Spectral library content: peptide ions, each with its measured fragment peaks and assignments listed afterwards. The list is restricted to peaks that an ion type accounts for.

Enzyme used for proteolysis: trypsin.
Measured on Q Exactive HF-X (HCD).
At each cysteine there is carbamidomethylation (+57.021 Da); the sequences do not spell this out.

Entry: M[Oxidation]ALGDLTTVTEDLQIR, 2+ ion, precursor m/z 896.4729
m/z: 155.084 | I: 73 "b2-CH4SO"
m/z: 175.121 | I: 176 "y1"
m/z: 191.087 | I: 402 "a2"
m/z: 219.083 | I: 857 "b2"
m/z: 268.169 | I: 142 "b3-CH4SO"
m/z: 286.143 | I: 126 "int(LGD)"
m/z: 288.207 | I: 81 "y2"
m/z: 304.173 | I: 105 "a3"
m/z: 314.158 | I: 57 "b3-H2O"
m/z: 325.192 | I: 87 "b4-CH4SO"
m/z: 332.168 | I: 896 "b3"
m/z: 357.182 | I: 47 "int(DLQ)"
m/z: 389.191 | I: 91 "b4"
m/z: 416.267 | I: 128 "y3"
m/z: 440.221 | I: 100 "b5-CH4SO"
m/z: 486.209 | I: 98 "b5-H2O"
m/z: 504.219 | I: 381 "b5"
m/z: 529.353 | I: 297 "y4"
m/z: 553.305 | I: 159 "b6-CH4SO"
m/z: 589.307 | I: 126 "a6"
m/z: 599.293 | I: 65 "b6-H2O"
m/z: 617.304 | I: 143 "b6"
m/z: 644.382 | I: 166 "y5"
m/z: 654.352 | I: 55 "b7-CH4SO"
m/z: 700.345 | I: 71 "b7-H2O"
m/z: 718.356 | I: 66 "b7"
m/z: 773.424 | I: 204 "y6"
m/z: 874.474 | I: 949 "y7"
m/z: 887.468 | I: 49 "p-H2O 2+"
m/z: 973.544 | I: 449 "y8"
m/z: 1074.594 | I: 719 "y9"
m/z: 1157.623 | I: 44 "y10-H2O"
m/z: 1175.642 | I: 999 "y10"
m/z: 1288.729 | I: 354 "y11"
m/z: 1403.758 | I: 214 "y12"
m/z: 1460.777 | I: 746 "y13"
m/z: 1573.864 | I: 135 "y14"
Match confidence: 0.99

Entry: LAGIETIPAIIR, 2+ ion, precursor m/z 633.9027
m/z: 102.057 | I: 71 "imm(E)"
m/z: 143.120 | I: 318 "int(GI-CO)"
m/z: 157.136 | I: 246 "a2"
m/z: 171.115 | I: 97 "int(GI)"
m/z: 175.122 | I: 120 "y1"
m/z: 185.131 | I: 279 "b2"
m/z: 197.131 | I: 101 "int(TI-H2O)"
m/z: 215.142 | I: 144 "int(TI)"
m/z: 242.153 | I: 607 "b3"
m/z: 327.244 | I: 330 "a4"
m/z: 355.240 | I: 81 "b4"
m/z: 371.196 | I: 87 "int(AGIE)"
m/z: 552.357 | I: 51 "y5-NH3"
m/z: 567.324 | I: 95 "b6-H2O"
m/z: 569.385 | I: 999 "y5"
m/z: 682.472 | I: 162 "y6"
m/z: 894.557 | I: 83 "y8-H2O"
m/z: 912.564 | I: 854 "y8"
m/z: 1025.647 | I: 51 "y9"
m/z: 1082.672 | I: 277 "y10"
m/z: 1153.711 | I: 57 "y11"
Match confidence: 0.99

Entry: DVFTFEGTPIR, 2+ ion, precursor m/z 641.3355
m/z: 102.057 | I: 33 "imm(E)"
m/z: 120.083 | I: 999 "imm(F)"
m/z: 175.122 | I: 148 "y1"
m/z: 187.110 | I: 993 "a2"
m/z: 215.106 | I: 636 "b2"
m/z: 221.132 | I: 302 "int(FT-CO)"
m/z: 231.117 | I: 126 "int(FT-H2O)"
m/z: 249.127 | I: 344 "int(FT)"
m/z: 277.122 | I: 62 "int(FE)"
m/z: 362.176 | I: 184 "b3"
m/z: 368.235 | I: 81 "y3-NH3"
m/z: 385.261 | I: 279 "y3"
m/z: 401.222 | I: 26 "y7-H2O 2+"
m/z: 410.228 | I: 41 "y7 2+"
m/z: 445.215 | I: 184 "b4-H2O"
m/z: 463.226 | I: 113 "b4"
m/z: 486.314 | I: 95 "y4"
m/z: 525.279 | I: 143 "y9-H2O 2+"
m/z: 543.333 | I: 700 "y5"
m/z: 592.283 | I: 46 "b5-H2O"
m/z: 632.326 | I: 31 "p-H2O 2+"
m/z: 654.368 | I: 68 "y6-H2O"
m/z: 672.377 | I: 632 "y6"
m/z: 801.434 | I: 40 "y7-H2O"
m/z: 802.425 | I: 26 "y7-NH3"
m/z: 819.447 | I: 809 "y7"
m/z: 902.490 | I: 54 "y8-H2O"
m/z: 920.496 | I: 686 "y8"
m/z: 1049.553 | I: 74 "y9-H2O"
m/z: 1067.566 | I: 446 "y9"
Match confidence: 0.99

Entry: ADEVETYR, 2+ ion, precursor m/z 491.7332
m/z: 102.057 | I: 206 "imm(E)"
m/z: 112.089 | I: 27 "imm(R-NH3)"
m/z: 136.078 | I: 61 "imm(Y)"
m/z: 158.095 | I: 36 "y1-NH3"
m/z: 159.079 | I: 307 "a2"
m/z: 169.064 | I: 25 "b2-H2O"
m/z: 175.122 | I: 213 "y1"
m/z: 187.074 | I: 655 "b2"
m/z: 201.127 | I: 98 "int(EV-CO)"
m/z: 211.111 | I: 51 "int(EV-H2O)"
m/z: 217.085 | I: 78 "int(DE-CO)"
m/z: 229.122 | I: 54 "int(EV)"
m/z: 245.081 | I: 177 "int(DE)"
m/z: 288.124 | I: 38 "a3"
m/z: 298.108 | I: 49 "b3-H2O"
m/z: 316.119 | I: 350 "b3"
m/z: 321.161 | I: 47 "y2-NH3"
m/z: 338.186 | I: 126 "y2"
m/z: 344.152 | I: 30 "int(DEV)"
m/z: 387.193 | I: 28 "a4"
m/z: 415.188 | I: 26 "b4"
m/z: 422.211 | I: 31 "y3-NH3"
m/z: 439.237 | I: 366 "y3"
m/z: 550.270 | I: 142 "y4-H2O"
m/z: 568.281 | I: 999 "y4"
m/z: 667.351 | I: 607 "y5"
m/z: 778.385 | I: 117 "y6-H2O"
m/z: 796.395 | I: 399 "y6"
m/z: 911.421 | I: 148 "y7"
Match confidence: 0.99

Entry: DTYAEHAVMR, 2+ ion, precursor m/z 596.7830
m/z: 102.057 | I: 89 "imm(E)"
m/z: 110.073 | I: 203 "imm(H)"
m/z: 136.078 | I: 999 "imm(Y)"
m/z: 175.122 | I: 184 "y1"
m/z: 189.090 | I: 187 "a2"
m/z: 199.074 | I: 86 "b2-H2O"
m/z: 217.085 | I: 184 "b2"
m/z: 306.165 | I: 101 "y2"
m/z: 307.170 | I: 176 "y5 2+"
m/z: 362.140 | I: 261 "b3-H2O"
m/z: 362.687 | I: 53 "y6-H2O 2+"
m/z: 371.692 | I: 60 "y6 2+"
m/z: 380.150 | I: 152 "b3"
m/z: 405.232 | I: 110 "y3"
m/z: 407.213 | I: 203 "y7 2+"
m/z: 451.191 | I: 112 "b4"
m/z: 476.272 | I: 307 "y4"
m/z: 488.745 | I: 388 "y8 2+"
m/z: 539.268 | I: 158 "y9 2+"
m/z: 587.778 | I: 121 "p-H2O 2+"
m/z: 613.333 | I: 440 "y5"
m/z: 717.299 | I: 58 "b6"
m/z: 742.377 | I: 400 "y6"
m/z: 813.416 | I: 552 "y7"
m/z: 976.486 | I: 257 "y8"
Match confidence: 0.99